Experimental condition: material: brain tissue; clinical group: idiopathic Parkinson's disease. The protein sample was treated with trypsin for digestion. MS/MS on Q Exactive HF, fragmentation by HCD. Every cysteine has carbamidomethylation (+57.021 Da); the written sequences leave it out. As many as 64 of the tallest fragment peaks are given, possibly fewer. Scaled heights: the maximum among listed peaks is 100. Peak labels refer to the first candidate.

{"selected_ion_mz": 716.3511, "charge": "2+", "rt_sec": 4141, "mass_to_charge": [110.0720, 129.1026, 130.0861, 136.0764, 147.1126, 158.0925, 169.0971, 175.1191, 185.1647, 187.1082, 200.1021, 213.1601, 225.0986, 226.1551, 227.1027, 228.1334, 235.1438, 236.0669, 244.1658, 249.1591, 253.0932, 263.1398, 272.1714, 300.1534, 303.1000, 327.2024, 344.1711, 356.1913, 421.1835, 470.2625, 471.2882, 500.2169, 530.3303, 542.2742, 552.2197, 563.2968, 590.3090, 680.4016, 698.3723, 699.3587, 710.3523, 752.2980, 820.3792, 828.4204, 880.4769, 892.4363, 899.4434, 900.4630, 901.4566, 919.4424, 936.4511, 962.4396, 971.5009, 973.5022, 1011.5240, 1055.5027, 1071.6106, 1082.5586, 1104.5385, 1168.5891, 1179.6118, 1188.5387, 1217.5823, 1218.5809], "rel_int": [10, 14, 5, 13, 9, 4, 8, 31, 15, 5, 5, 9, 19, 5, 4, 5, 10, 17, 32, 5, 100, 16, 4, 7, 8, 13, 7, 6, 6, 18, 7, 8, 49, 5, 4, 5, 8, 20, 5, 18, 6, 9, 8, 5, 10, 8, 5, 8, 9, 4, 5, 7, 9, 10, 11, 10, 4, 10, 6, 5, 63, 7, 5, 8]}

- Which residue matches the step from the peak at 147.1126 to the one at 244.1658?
  It works out to 97.0532, which fits proline (P) (residue mass 97.0528).

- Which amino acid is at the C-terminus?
  Lysine (K).

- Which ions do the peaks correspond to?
  253.09 b2, 1179.61 y11, 244.17 y2, 680.40 y6, 225.10 a2, 470.26 y4, 129.10 y1-H2O, 1011.52 y9, 1082.56 y10, 110.07 Imm-H, 880.48 y8, 752.30 b7, 147.11 y1, 590.31 y11^2, 500.22 int. PAMAE, 169.10 int. PA, 962.44 b9, 1188.54 b11, 421.18 b4, 226.16 y2-H2O, 130.09 y1-NH3, 552.22 b5, 227.10 int. EP

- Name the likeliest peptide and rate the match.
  {"DHPAMAEPLPEPK": 0.99}

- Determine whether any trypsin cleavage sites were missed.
  No.

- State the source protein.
  Ras/Rap GTPase-activating protein SynGAP (SYNGAP1, Q96PV0), residues 1276 to 1288.

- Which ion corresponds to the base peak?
  m/z 253.0932 is identified as b2, representing the first 2 residues (DH), charge 1+.